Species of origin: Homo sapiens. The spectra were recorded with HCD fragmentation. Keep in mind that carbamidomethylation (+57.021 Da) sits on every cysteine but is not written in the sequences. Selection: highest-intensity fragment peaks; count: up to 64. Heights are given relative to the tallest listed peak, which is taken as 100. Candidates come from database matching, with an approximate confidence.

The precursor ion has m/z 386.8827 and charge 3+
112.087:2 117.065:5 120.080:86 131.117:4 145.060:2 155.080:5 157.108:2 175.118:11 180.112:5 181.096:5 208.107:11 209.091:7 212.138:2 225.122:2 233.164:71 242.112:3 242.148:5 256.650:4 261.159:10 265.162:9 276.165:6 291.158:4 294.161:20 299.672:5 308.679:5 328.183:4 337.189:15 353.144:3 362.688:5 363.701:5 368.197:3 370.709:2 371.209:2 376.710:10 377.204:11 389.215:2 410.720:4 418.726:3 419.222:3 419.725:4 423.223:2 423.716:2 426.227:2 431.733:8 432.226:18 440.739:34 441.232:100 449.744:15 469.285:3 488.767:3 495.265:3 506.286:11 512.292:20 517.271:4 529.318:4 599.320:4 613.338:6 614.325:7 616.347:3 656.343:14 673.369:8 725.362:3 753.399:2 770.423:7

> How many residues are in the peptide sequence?
10 amino acid residues.

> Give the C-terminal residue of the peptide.
It is proline (P).

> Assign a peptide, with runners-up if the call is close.
FLQPGSQ(deam)RKP (0.90)

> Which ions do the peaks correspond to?
529.318 = y4; 265.162 = y4^2+; 616.347 = y5 +S; 308.679 = y5^2+; 673.369 = y6 +G; 337.189 = y6^2+; 770.423 = y7 +P; 449.744 = y8^2+ +Q; 506.286 = y9^2+ +L; 261.159 = b2 +FL; 389.215 = b3 +Q; 512.292 = y4-17; 256.650 = y4-17^2+; 599.320 = y5-17; 299.672 = y5-18^2+; 656.343 = y6-17; 328.183 = y6-18^2+; 753.399 = y7-17; 376.710 = y7-18^2+; 377.204 = y7-17^2+; 440.739 = y8-18^2+; 441.232 = y8-17^2+; 371.209 = b3-18; 233.164 = a2; 112.087 = immonium R-17; 120.080 = immonium F